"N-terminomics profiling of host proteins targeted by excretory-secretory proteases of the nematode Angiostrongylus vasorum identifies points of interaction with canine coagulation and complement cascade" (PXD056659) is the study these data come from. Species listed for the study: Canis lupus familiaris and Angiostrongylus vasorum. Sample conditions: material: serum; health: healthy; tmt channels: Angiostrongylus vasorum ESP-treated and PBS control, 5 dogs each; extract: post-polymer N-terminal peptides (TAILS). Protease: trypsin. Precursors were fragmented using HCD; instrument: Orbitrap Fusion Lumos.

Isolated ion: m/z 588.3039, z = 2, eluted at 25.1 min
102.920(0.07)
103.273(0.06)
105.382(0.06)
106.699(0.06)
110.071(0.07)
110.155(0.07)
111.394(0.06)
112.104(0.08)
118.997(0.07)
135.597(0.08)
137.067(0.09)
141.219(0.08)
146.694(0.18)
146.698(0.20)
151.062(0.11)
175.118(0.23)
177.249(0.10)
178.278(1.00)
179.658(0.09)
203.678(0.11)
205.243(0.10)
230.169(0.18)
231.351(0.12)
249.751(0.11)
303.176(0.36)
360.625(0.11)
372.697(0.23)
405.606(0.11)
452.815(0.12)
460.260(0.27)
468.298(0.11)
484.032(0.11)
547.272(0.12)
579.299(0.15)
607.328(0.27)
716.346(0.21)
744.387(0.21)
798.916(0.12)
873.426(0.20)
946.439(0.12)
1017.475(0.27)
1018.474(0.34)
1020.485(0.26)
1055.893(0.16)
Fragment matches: 110.07 is imm. H; 175.12 is y1; 230.17 is whole tag; 303.18 is y2; 372.70 is b4++; 460.26 is b2; 579.30 is parent-H2O++; 607.33 is b3; 716.35 is y5; 744.39 is b4; 873.43 is b5
First choice: (+229.16)-TEFHEQR (fairly confident)
Modified residues: a TMT 6/10/11-plex tag on the N-terminus
Formula: C48[13C]4H79N14[15N]O16
Precursor mass error: -0.1 ppm
Matched intensity: 33%
Precursor neutral mass: 1174.593 Da